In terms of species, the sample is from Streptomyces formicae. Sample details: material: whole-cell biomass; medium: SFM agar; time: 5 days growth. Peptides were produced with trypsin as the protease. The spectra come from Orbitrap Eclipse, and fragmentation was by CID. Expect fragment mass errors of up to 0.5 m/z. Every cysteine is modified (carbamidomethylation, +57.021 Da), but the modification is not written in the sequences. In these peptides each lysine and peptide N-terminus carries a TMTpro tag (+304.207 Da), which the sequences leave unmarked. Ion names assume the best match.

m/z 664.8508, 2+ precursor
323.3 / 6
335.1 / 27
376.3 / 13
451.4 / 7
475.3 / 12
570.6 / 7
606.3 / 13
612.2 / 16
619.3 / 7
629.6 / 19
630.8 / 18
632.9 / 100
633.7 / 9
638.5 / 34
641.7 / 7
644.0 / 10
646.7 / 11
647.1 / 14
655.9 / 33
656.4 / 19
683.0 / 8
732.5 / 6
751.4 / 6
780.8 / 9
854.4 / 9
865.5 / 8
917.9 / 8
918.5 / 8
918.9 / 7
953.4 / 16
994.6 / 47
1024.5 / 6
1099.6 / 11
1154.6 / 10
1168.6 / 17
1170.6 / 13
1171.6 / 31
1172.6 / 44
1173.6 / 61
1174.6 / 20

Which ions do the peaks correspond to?
335.1 [y2 +CR], 854.4 [y6], 953.4 [y7 +V], 376.3 [b1 +A], 475.3 [b2 +V], 638.5 [b3 +Y], 751.4 [b4 +L], 865.5 [b5 +N], 994.6 [b6 +E], 1154.6 [b7 +C], 655.9 [p-H2O²⁺]

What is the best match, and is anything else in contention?
AVYLNECR (confidence 99%)

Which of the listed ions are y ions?
y2, y6 and y7.

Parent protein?
DNA polymerase III subunit alpha (KY5_2042c, A0A291Q5I5), residues 819 to 826 (other genes whose proteins hold it: 1).

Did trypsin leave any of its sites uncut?
Missed cleavages: none.

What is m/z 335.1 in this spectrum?
The peak at m/z 335.1 belongs to y2, i.e. the last 2 residues (CR), charge 1+.